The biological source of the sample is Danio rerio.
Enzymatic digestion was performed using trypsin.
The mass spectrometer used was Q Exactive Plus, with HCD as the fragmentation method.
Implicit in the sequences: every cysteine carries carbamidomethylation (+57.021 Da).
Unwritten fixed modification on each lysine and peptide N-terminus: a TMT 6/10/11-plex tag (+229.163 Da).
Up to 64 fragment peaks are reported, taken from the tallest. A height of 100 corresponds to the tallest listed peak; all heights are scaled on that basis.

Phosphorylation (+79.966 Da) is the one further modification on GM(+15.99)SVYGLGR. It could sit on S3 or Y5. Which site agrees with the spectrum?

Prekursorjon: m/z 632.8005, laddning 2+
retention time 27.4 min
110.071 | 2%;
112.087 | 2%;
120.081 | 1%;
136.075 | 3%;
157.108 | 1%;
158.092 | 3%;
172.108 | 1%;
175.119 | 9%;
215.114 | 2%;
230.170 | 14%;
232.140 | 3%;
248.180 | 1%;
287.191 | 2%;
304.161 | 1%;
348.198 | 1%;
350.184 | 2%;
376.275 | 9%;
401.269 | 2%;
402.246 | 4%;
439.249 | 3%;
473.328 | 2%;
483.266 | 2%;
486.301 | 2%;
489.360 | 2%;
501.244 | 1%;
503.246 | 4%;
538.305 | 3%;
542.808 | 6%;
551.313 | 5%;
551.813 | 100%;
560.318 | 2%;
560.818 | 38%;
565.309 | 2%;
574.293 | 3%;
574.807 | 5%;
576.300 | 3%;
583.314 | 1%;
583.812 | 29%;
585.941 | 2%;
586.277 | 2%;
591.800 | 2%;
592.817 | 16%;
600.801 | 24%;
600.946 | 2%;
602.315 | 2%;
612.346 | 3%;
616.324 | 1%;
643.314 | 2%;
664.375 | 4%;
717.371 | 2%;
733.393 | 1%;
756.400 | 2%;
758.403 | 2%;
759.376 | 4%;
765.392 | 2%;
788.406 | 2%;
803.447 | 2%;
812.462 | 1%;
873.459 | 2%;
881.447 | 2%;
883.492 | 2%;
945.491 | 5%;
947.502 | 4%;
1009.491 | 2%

A modification at S3 accounts for y5 at 565.309 and y6 at 664.375, whereas one at Y5 does not. Position of the modification: S3. Written out: GM(+15.99)S(+79.97)VYGLGR.

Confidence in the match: near certain
Fragment assignments:
112.087 → immonium R-NH3
136.075 → immonium Y
157.108 → y1-H2O
158.092 → y1-NH3
175.119 → y1
215.114 → y2-NH3
230.170 → intact tag
232.140 → y2
287.191 → b1
402.246 → y4
503.246 → b3-H3PO4
565.309 → y5
583.812 → p-H3PO4++
600.801 → p-CH4SO++
602.315 → b4-H3PO4
664.375 → y6
733.393 → y7-H3PO4